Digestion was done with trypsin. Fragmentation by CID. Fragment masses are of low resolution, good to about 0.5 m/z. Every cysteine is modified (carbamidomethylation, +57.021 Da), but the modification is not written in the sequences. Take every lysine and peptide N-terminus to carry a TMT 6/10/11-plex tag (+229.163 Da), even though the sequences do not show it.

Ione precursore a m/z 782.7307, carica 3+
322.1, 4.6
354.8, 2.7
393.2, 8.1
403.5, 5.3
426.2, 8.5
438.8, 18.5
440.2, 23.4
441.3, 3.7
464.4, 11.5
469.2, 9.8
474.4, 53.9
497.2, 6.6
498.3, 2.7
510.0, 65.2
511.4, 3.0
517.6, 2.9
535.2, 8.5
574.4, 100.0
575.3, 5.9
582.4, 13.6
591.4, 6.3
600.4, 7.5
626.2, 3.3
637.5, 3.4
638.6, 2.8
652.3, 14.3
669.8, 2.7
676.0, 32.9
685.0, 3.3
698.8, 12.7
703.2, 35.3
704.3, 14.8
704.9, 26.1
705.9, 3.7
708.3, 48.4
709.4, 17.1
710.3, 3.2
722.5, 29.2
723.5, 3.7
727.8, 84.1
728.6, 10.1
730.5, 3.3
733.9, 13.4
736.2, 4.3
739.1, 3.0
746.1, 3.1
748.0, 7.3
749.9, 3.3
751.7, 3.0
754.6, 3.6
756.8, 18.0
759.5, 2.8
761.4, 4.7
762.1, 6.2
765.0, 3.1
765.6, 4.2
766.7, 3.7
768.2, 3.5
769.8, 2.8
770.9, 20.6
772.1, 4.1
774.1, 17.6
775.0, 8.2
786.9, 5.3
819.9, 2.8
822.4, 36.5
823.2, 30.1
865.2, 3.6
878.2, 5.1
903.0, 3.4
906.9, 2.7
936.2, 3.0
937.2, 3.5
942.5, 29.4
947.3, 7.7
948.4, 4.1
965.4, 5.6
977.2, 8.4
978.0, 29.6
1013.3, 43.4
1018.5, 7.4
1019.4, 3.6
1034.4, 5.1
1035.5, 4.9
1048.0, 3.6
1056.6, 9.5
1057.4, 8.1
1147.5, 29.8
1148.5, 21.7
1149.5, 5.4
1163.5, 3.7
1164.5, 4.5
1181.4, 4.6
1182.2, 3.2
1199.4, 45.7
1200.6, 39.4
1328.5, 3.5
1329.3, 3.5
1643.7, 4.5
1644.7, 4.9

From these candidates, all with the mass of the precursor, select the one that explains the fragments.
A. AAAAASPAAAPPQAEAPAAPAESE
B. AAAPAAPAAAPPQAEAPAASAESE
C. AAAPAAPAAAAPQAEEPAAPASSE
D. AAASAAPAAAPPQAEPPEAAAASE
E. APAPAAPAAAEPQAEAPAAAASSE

It is E, APAPAAPAAAEPQAEAPAAAASSE.

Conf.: 0.99
Fragment ions:
mz,ion
322.1,y3
393.2,y4
438.8,b8^2
469.2,b3
474.4,b9^2
535.2,y6
574.4,b11^2
703.2,y8
704.3,y8 iso1
708.3,b6
709.4,b6 iso1
722.5,b14^2
774.1,y9
775.0,y9 iso1
786.9,b15^2
822.4,b16^2
942.5,b19^2
1013.3,b21^2
1018.5,b10
1019.4,b10 iso1
1056.6,b22^2
1147.5,b11
1148.5,b11 iso1
1181.4,y13-H2O
1182.2,y13-H2O iso1
1199.4,y13
1200.6,y13 iso1
1328.5,y14
1329.3,y14 iso1
1643.7,b16
1644.7,b16 iso1